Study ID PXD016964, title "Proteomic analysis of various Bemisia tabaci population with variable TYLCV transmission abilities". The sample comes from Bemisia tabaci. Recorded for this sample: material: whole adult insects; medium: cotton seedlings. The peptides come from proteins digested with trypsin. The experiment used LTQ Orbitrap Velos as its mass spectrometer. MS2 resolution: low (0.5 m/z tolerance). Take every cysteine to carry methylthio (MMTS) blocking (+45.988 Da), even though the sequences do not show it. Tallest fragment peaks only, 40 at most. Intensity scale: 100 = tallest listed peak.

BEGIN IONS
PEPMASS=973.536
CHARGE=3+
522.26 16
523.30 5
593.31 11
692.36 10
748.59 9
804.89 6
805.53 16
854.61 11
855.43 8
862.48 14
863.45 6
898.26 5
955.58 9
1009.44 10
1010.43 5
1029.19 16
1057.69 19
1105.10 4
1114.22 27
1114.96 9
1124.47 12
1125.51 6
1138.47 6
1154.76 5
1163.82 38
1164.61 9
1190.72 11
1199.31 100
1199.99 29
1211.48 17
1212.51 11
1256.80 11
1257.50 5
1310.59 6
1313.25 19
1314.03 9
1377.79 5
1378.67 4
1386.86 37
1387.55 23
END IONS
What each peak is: 1199.31 = b23++, 1163.82 = b22++, 1386.86 = b26++, 1114.22 = b21++, 1057.69 = b20++, 1313.25 = b25++, 1211.48 = y11 or y22++, 522.26 = y4, 1029.19 = b19++, 805.53 = y7, 862.48 = y8, 1124.47 = y10, 854.61 = b16++, 593.31 = y5, 1256.80 = b24++, 692.36 = y6, 1009.44 = y9, 955.58 = b18++, 748.59 = b14++, 1125.51 = y10 iso1, 1310.59 = y12, 1138.47 = b11, 863.45 = y8 iso1, 804.89 = b15++, 898.26 = b17++, 1010.43 = y9 iso1, 1377.79 = b26-H2O++, 523.30 = y4 iso1, 1105.10 = b21-H2O++
First choice: TIVAINKDPDAPIFLVSDFGLVADLFK
Reliability: 0.99
Elemental formula: C138H216N30O39 | Calculated mass: 2917.5841 Da | Matched intensity: 79% | Bond coverage: 14 of 26 | From protein: Electron transfer flavoprotein subunit alpha (BEMITA_LOCUS13043, A0A9P0AMY5) | Residues: 300-326 | Order not fixed by the main ion series: T1-A11, P12-F14